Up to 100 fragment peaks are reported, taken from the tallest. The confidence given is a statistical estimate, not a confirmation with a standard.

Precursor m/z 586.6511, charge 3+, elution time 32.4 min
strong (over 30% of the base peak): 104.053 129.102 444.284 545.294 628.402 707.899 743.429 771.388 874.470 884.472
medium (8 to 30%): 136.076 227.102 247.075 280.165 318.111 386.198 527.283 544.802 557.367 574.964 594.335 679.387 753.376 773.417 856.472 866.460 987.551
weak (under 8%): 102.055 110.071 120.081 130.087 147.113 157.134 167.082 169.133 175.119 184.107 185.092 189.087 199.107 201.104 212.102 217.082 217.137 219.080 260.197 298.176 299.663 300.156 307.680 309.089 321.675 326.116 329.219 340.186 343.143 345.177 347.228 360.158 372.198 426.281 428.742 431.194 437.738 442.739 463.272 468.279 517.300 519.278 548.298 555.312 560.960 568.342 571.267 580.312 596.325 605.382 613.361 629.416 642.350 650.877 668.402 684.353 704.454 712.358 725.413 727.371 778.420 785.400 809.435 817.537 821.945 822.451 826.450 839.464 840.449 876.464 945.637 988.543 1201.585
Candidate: SEKVTPEIMDALPSLK (confident)
Molecular formula: C77H132N18O26S
Monoisotopic mass: 1756.9281 Da
Precursor mass error: +1.9 ppm
Explained intensity: 69%
Species: Akkermansia muciniphila
Neutral mass: 1756.931 Da
Residues whose order the peaks leave open: S1-E2, V4-T5
Fragment assignments: 102.06 imm E; 104.05 imm M; 129.10 y1-18; 130.09 y1-17; 147.11 y1; 167.08 int PS-18; 185.09 int PS; 189.09 a2; 199.11 int TP; 217.08 b2; 219.08 int MD-28; 227.10 int PE; 247.08 int MD; 260.20 y2; 280.17 int VTP-18; 298.18 int VTP; 300.16 int DAL; 318.11 int MDA; 321.68 b6(2+); 329.22 y3-18; 340.19 int PEI; 345.18 b3; 347.23 y3; 360.16 int IMD; 386.20 b7(2+); 431.19 int IMDA; 437.74 y8(2+); 442.74 b8(2+); 444.28 y4; 517.30 a5; 527.28 b5-18; 545.29 b5; 557.37 y5; 628.40 y6; 642.35 b6; 725.41 y7-18; 743.43 y7; 753.38 b7-18; 771.39 b7; 856.47 a8; 866.46 b8-18; 874.47 y8; 884.47 b8; 987.55 y9; 1201.59 b11

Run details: Organism: Akkermansia muciniphila ATCC BAA-835. Sample details: strain: MucT (ATCC BAA-835); material: cells; medium: basal medium; treatment: vehicle control; time: 21 h. The proteins underwent trypsin digestion. Instrument and fragmentation method: Orbitrap Exploris 480, HCD.